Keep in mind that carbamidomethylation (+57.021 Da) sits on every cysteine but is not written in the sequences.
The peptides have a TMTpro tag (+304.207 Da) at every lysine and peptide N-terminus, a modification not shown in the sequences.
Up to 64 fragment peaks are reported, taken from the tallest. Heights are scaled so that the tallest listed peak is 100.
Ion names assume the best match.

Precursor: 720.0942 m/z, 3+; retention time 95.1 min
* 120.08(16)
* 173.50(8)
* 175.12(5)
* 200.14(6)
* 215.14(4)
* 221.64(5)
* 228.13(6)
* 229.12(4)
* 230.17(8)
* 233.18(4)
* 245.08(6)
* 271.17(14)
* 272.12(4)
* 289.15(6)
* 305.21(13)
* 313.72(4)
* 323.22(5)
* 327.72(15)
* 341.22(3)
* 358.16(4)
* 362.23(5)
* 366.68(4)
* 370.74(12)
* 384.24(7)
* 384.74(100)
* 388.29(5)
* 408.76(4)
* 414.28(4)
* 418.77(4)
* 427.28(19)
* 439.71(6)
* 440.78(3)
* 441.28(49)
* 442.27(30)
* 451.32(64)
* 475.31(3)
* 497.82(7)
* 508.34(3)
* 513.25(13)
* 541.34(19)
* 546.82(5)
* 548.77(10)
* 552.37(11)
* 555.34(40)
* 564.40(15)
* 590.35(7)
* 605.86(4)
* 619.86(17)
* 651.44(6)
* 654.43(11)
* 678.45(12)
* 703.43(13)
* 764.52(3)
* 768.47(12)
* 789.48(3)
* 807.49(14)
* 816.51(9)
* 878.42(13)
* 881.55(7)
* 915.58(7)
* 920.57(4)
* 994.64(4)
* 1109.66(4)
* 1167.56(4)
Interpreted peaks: 451.32: y1, 564.40: y2, 678.45: y3, 807.49: y4, 920.57: y5, 442.27: b1, 221.64: b1^2, 541.34: b2, 271.17: b2^2, 654.43: b3, 327.72: b3^2, 768.47: b4, 384.74: b4^2, 881.55: b5, 441.28: b5^2, 994.64: b6, 497.82: b6^2, 1109.66: b7, 555.34: b7^2, 619.86: b8^2, 789.48: y4-H2O, 546.82: b7-NH3^2, 414.28: a1, 200.14: internal LN-CO, 228.13: internal LN, 229.12: internal LD, 245.08: internal DE, 341.22: internal LNL, 358.16: internal LDE, 305.21: intact tag
Sequences that fit: {"HVLNLLDEIENIK": "99%"}
PTMs: only the fixed ones
Elemental formula: C85[13C]14H166N20[15N]4O28
Calculated mass: 2157.2654 Da
Matched intensity: 68%
Backbone bonds with an ion: 12 of 12
Protein: Exocyst complex component 4 (Exoc4, Q62824)
Protein's organism: Rattus norvegicus
Order not shown by the fragments: none

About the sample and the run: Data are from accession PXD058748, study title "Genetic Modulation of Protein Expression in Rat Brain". The sample under study is from Rattus norvegicus. The digestion used trypsin. Fragmentation by HCD; spectra measured on Orbitrap Fusion.